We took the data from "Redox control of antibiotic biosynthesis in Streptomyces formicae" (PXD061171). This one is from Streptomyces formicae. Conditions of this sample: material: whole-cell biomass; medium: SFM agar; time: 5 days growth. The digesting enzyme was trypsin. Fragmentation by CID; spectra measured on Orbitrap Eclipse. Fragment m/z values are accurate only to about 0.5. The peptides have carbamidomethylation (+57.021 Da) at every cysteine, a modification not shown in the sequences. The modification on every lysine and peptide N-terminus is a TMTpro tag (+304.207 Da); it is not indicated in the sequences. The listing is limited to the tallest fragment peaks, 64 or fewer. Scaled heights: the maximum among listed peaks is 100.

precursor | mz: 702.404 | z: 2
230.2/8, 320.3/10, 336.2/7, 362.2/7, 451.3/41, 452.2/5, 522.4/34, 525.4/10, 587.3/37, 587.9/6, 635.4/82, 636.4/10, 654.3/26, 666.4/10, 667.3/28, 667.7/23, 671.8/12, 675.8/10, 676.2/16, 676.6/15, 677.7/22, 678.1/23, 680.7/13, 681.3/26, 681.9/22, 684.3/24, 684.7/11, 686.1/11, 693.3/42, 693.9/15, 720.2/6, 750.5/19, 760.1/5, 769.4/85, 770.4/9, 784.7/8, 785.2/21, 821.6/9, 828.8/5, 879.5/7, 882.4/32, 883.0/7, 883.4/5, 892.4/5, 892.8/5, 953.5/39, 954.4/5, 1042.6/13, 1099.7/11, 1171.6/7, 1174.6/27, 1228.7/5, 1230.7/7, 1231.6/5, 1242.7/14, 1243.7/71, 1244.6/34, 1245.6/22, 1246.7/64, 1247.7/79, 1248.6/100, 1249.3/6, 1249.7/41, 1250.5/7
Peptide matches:
1. GYEDIAK (prob. 0.99)
Modified residues: only the fixed ones
Intensity explained: 33%
Bonds covered: 6 of 6
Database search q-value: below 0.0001
Protein: Amino acid ABC transporter, periplasmic amino acid-binding protein (KY5_2972, A0A291Q865)
Protein positions: 163-169
Organism: Streptomyces formicae
Precursor neutral mass: 1402.793 Da
Annotated peaks:
230.2/8 <none>, 320.3/10 <none>, 336.2/7 <none>, 362.2/7 <b1>, 451.3/41 <y1>, 452.2/5 <y1 M+1>, 522.4/34 <y2>, 525.4/10 <b2>, 587.3/37 <none>, 587.9/6 <none>, 635.4/82 <y3>, 636.4/10 <none>, 654.3/26 <b3>, 666.4/10 <none>, 667.3/28 <none>, 667.7/23 <none>, 671.8/12 <none>, 675.8/10 <none>, 676.2/16 <none>, 676.6/15 <none>, 677.7/22 <none>, 678.1/23 <none>, 680.7/13 <none>, 681.3/26 <none>, 681.9/22 <none>, 684.3/24 <none>, 684.7/11 <none>, 686.1/11 <none>, 693.3/42 <prec-H2O++>, 693.9/15 <none>, 720.2/6 <none>, 750.5/19 <y4>, 760.1/5 <none>, 769.4/85 <b4>, 770.4/9 <b4 M+1>, 784.7/8 <none>, 785.2/21 <none>, 821.6/9 <none>, 828.8/5 <none>, 879.5/7 <y5>, 882.4/32 <b5>, 883.0/7 <none>, 883.4/5 <none>, 892.4/5 <none>, 892.8/5 <none>, 953.5/39 <b6>, 954.4/5 <b6 M+1>, 1042.6/13 <y6>, 1099.7/11 <none>, 1171.6/7 <none>, 1174.6/27 <none>, 1228.7/5 <none>, 1230.7/7 <none>, 1231.6/5 <none>, 1242.7/14 <none>, 1243.7/71 <none>, 1244.6/34 <none>, 1245.6/22 <none>, 1246.7/64 <none>, 1247.7/79 <none>, 1248.6/100 <none>, 1249.3/6 <none>, 1249.7/41 <none>, 1250.5/7 <none>